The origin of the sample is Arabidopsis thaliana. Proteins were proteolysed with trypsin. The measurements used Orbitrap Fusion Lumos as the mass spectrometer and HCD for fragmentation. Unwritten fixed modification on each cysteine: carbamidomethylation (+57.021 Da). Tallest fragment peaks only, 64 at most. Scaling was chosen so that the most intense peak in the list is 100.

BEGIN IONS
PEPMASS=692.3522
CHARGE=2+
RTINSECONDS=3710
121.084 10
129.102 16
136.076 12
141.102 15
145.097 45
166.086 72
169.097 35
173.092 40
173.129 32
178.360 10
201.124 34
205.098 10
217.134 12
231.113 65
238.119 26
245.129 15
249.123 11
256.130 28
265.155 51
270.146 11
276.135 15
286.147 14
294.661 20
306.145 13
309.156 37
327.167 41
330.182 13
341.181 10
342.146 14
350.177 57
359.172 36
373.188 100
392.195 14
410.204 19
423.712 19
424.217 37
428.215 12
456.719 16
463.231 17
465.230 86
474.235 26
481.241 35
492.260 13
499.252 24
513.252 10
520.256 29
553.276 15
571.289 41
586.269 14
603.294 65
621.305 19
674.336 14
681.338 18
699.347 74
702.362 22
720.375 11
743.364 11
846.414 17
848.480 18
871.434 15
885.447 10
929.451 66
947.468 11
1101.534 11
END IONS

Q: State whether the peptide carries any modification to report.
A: None to report.

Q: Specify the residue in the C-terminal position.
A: The residue is phenylalanine (F).

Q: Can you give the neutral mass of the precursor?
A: M = (m/z − 1.00728) × 2 = 1382.690 Da.

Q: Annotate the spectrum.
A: a2 at 145.097 | y1 at 166.086 | b2 at 173.092 | PAS-H2O internal at 238.119 | PAS internal at 256.130 | y2 at 265.155 | b3 at 270.146 | APAS internal at 327.167 | b4 at 341.181 | PFQ internal at 373.188 | b5-H2O at 410.204 | PASAP internal at 424.217 | b5 at 428.215 | b6-H2O at 481.241 | b6 at 499.252 | PFQF internal at 520.256 | PASAPF internal at 571.289 | PFQFT internal at 621.305 | PFQFTV internal at 720.375 | b9 at 871.434 | y7 at 885.447 | b11-H2O at 1101.534

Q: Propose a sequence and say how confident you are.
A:
* TAPASAPFQFTVF 0.99

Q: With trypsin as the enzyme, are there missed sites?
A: Zero.

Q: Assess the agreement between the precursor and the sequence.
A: Calc. m/z 692.3508, error +2.0 ppm.